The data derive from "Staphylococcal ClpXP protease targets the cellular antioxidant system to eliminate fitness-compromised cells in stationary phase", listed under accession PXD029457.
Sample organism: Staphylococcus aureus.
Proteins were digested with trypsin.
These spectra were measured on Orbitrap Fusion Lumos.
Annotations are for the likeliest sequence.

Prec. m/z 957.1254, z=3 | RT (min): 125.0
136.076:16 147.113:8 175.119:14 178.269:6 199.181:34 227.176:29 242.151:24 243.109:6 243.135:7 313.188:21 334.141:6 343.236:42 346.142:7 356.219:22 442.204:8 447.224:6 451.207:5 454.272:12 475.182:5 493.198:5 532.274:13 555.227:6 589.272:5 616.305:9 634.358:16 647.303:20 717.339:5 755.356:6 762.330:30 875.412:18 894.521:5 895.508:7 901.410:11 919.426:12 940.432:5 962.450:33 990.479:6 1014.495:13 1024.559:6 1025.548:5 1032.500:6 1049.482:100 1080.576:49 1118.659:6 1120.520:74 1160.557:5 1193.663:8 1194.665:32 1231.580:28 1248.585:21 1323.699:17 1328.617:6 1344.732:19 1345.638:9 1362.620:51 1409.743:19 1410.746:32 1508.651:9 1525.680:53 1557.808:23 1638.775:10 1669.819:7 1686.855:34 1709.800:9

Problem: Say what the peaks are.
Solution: y1 at 175.119, y4 at 532.274, y5 at 647.303, y6 at 762.330, y7 at 875.412, y8 at 962.450, y9 at 1049.482, y10 at 1120.520, y11 at 1248.585, y12 at 1362.620, y13 at 1525.680, y14 at 1638.775, y15 at 1709.800, b2 at 242.151, b3 at 313.188, b9 at 919.426, b10 at 1032.500, b11 at 1160.557, y13-NH3 at 1508.651, b9-H2O at 901.410, b10-H2O at 1014.495, internal-NQ at 243.109, internal-EL at 243.135, imm. Y at 136.076

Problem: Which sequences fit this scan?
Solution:
* IQAMGTDTTLQALYNQASSIDDELDR (99%)

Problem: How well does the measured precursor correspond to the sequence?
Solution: That is an error of +3.4 ppm, since the calculated m/z is 957.1222.